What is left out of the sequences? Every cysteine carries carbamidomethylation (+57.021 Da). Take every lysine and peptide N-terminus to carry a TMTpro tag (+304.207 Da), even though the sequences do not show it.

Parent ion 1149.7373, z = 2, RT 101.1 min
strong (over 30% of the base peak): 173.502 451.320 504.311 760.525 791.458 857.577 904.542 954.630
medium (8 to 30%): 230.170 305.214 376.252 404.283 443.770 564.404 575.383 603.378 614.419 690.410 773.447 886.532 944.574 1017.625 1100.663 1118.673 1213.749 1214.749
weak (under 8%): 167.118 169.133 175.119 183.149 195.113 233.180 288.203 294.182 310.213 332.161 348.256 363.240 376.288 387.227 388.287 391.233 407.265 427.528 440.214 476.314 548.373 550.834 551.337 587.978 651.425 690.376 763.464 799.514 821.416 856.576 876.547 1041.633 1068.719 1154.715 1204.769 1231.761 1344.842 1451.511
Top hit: AQVSTLLTLLPPPVLK
Estimated confidence: 0.99
Monoisotopic mass: 2297.4583 Da | Error: +0.7 ppm | Share of listed intensity explained: 75% | Bond coverage: 14 of 15 | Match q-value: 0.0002 | Precursor neutral mass: 2297.460 Da
Assigned peaks: [(167.12, "internal-PP-CO"), (195.11, "internal-PP"), (294.18, "internal-PPV"), (305.21, "whole tag"), (310.21, "internal-PVL"), (348.26, "a1"), (376.25, "b1"), (391.23, "internal-PPPV"), (407.27, "internal-PPVL"), (451.32, "y1"), (476.31, "a2"), (504.31, "b2"), (564.40, "y2"), (575.38, "a3"), (603.38, "b3"), (690.41, "b4"), (760.53, "y4"), (763.46, "a5"), (773.45, "b5-H2O"), (791.46, "b5"), (857.58, "y5"), (876.55, "a6"), (886.53, "b6-H2O"), (904.54, "b6"), (954.63, "y6"), (1017.63, "b7"), (1100.66, "b8-H2O"), (1118.67, "b8"), (1213.75, "b9-H2O"), (1214.75, "b9-H2O iso1"), (1231.76, "b9"), (1344.84, "b10")]

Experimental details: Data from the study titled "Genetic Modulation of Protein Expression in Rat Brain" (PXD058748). Sample origin: Rattus norvegicus. Experimental condition: material: whole brain. Digestion protease: trypsin. The spectra come from Orbitrap Fusion, and fragmentation was by HCD.